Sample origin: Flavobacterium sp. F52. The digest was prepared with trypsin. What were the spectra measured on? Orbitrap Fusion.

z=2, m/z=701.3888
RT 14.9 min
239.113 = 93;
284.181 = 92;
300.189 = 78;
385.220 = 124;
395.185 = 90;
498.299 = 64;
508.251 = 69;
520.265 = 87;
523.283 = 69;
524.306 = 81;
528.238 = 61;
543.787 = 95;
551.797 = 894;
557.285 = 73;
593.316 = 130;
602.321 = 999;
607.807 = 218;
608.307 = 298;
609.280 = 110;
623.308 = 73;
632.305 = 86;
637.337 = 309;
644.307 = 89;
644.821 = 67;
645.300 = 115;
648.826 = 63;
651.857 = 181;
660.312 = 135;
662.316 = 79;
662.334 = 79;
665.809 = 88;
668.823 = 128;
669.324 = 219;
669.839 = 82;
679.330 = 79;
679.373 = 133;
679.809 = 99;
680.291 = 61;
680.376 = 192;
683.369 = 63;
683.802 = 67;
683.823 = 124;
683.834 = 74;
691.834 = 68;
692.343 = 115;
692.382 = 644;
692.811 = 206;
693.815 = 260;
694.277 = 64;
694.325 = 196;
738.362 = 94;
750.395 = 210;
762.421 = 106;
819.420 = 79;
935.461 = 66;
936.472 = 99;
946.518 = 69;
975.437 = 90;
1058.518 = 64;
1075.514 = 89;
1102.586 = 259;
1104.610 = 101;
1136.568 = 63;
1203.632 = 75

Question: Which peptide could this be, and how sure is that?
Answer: {"VVTPDKTYITHK": "99%"}

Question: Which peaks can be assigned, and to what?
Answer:
y10^2	602.321
y9^2	551.797
precursor-H2O^2	692.382
y9	1102.586
y11^2	651.857
y10-H2O^2	593.316
y3	385.220
y6	762.421
b3	300.189
y10	1203.632
y4	498.299

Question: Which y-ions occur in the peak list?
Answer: y3, y4, y6, y9, y10 and y11.

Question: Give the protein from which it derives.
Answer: Transcriptional regulatory protein YpdB (ypdB_3, A0AAC9D425, Flavobacterium anhuiense), residues 163 to 174 (other genes whose proteins hold it: 1).

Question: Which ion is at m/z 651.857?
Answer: Peak at m/z 651.857, assigned y11^2: the last 11 residues (VTPDKTYITHK), charge 2+.

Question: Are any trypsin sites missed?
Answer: 1 missed, following K6.